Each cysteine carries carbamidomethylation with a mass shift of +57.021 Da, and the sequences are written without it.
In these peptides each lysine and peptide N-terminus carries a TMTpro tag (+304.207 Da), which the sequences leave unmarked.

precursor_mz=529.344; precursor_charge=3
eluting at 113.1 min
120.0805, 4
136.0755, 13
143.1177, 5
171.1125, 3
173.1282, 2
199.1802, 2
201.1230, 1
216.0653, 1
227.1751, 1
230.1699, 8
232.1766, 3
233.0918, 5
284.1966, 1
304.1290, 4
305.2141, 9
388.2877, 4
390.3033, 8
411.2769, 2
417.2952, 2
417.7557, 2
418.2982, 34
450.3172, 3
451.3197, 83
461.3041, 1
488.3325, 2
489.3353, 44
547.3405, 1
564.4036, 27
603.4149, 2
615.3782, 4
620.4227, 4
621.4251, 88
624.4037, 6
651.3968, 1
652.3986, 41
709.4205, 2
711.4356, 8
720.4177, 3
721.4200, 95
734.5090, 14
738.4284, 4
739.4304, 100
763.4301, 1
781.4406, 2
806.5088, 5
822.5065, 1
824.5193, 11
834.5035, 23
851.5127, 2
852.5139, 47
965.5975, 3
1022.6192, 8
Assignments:
451.32: y1+
564.40: y2+
621.43: y3+
734.51: y4+
418.30: b1+
489.34: b2+
652.40: b3+
739.43: b4+
852.51: b5+
965.60: b6+
1022.62: b7+
603.41: y3-H2O+
721.42: b4-H2O+
834.50: b5-H2O+
390.30: a1+
624.40: a3+
711.44: a4+
824.52: a5+
143.12: LG-CO internal
171.11: LG internal
173.13: SL-CO internal
199.18: LL-CO internal
201.12: SL internal
227.18: LL internal
284.20: LLG internal
136.08: Y immonium
305.21: cleaved tag
Sequence: IAYSLLGLK (99%)
Cleavages seen: 8 of 8 | Source protein: Ephrin type-A receptor 2 (Epha2, Q03145) | Residues: 959-967 | Protein's organism: Mus musculus | Precursor neutral mass: 1585.010 Da | Order not shown by the fragments: none

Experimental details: The biological material was derived from Mus musculus. Experimental condition: material: chondrocytes; extract: total protein (unenriched); fraction: 09. Cleavage enzyme: trypsin. MS/MS acquired on Orbitrap Fusion Lumos.